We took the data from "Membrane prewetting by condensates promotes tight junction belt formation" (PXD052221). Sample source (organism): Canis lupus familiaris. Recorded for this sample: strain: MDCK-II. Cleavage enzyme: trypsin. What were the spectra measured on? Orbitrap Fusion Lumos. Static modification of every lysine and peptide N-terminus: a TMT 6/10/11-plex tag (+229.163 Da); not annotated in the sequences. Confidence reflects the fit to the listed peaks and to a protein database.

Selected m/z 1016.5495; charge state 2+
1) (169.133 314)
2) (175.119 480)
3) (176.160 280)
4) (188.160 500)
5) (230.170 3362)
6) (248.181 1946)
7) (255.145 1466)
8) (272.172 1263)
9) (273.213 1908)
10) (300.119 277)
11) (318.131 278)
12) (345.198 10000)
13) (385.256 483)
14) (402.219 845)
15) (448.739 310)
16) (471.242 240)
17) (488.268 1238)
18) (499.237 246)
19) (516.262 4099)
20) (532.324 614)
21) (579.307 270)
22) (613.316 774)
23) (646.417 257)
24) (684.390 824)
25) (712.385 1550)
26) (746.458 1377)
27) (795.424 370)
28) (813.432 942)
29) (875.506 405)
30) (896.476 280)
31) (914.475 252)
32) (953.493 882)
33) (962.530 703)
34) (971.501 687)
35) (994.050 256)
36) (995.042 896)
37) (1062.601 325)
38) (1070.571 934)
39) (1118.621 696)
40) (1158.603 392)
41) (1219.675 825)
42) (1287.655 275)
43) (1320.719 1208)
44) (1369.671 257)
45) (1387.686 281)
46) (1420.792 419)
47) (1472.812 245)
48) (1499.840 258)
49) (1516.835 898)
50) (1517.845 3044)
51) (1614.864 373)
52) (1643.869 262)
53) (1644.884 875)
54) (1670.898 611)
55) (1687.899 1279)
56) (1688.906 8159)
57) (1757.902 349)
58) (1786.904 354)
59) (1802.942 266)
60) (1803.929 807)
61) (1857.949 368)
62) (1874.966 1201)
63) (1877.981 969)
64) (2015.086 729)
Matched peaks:
m/z 175.119: y1
m/z 272.172: y2
m/z 385.256: y3
m/z 532.324: y4
m/z 746.458: y6
m/z 875.506: y7
m/z 962.530: y8
m/z 1118.621: y10
m/z 1219.675: y11
m/z 1320.719: y12
m/z 1516.835: y14
m/z 1687.899: y16
m/z 345.198: b1
m/z 402.219: b2
m/z 516.262: b3
m/z 613.316: b4
m/z 712.385: b5
m/z 813.432: b6
m/z 914.475: b7
m/z 971.501: b8
m/z 1070.571: b9
m/z 1387.686: b12
m/z 255.145: y2-17
m/z 499.237: b3-17
m/z 795.424: b6-18
m/z 896.476: b7-18
m/z 953.493: b8-18
m/z 1369.671: b12-18
m/z 488.268: a3
m/z 684.390: a5
m/z 300.119: internal-SET-18
m/z 318.131: internal-SET
m/z 230.170: tag ion
Rank 1: N(+0.98)GNPVTTGVSETIFLPR
Reliability: 99%
Close rivals: none in contention
Molecular formula: C87[13C]4H147N22[15N]O29
Calculated monoisotopic mass: 2031.0840 Da
Error: +0.2 ppm
Explained intensity: 59%
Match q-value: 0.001
Order not fixed by the main ion series: none